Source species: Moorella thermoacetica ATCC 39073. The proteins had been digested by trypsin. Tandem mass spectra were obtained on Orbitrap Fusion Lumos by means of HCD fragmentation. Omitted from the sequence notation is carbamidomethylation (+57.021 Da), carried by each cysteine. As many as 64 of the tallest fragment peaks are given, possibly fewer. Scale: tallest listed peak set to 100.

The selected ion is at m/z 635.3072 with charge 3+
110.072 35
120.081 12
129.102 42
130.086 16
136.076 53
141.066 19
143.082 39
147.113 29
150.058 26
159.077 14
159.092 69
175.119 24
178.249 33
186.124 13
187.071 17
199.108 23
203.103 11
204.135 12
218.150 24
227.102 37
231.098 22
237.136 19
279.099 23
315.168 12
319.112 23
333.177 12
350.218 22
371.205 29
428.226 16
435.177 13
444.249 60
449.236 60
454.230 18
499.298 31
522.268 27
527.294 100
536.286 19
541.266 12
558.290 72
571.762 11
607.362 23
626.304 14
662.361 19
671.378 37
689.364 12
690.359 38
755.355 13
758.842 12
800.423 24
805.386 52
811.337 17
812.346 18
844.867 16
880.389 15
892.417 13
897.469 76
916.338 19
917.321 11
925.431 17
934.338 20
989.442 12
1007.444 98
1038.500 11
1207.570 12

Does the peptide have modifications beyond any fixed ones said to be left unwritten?
No, none.

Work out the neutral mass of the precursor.
(m/z − 1.00728) × 3 = 1902.900 Da.

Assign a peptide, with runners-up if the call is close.
RVDGVYDSDPEINPEAK
Match confidence: 99%

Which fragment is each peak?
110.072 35 n/a
120.081 12 b2-17^2
129.102 42 y1-18
130.086 16 y1-17
136.076 53 Imm-Y
141.066 19 n/a
143.082 39 n/a
147.113 29 y1
150.058 26 n/a
159.077 14 n/a
159.092 69 n/a
175.119 24 n/a
178.249 33 n/a
186.124 13 n/a
187.071 17 n/a
199.108 23 internal-PE-28
203.103 11 n/a
204.135 12 n/a
218.150 24 y2
227.102 37 internal-PE
231.098 22 n/a
237.136 19 n/a
279.099 23 internal-YD
315.168 12 n/a
319.112 23 n/a
333.177 12 n/a
350.218 22 n/a
371.205 29 b3
428.226 16 b4
435.177 13 n/a
444.249 60 y4
449.236 60 y8^2
454.230 18 internal-PEIN
499.298 31 a5
522.268 27 n/a
527.294 100 b5
536.286 19 n/a
541.266 12 y5-17
558.290 72 y5
571.762 11 n/a
607.362 23 n/a
626.304 14 n/a
662.361 19 a6
671.378 37 y6
689.364 12 n/a
690.359 38 b6
755.355 13 n/a
758.842 12 y14-17^2
800.423 24 y7
805.386 52 b7
811.337 17 n/a
812.346 18 n/a
844.867 16 n/a
880.389 15 n/a
892.417 13 b8
897.469 76 y8
916.338 19 n/a
917.321 11 n/a
925.431 17 n/a
934.338 20 n/a
989.442 12 b9-18
1007.444 98 b9
1038.500 11 n/a
1207.570 12 n/a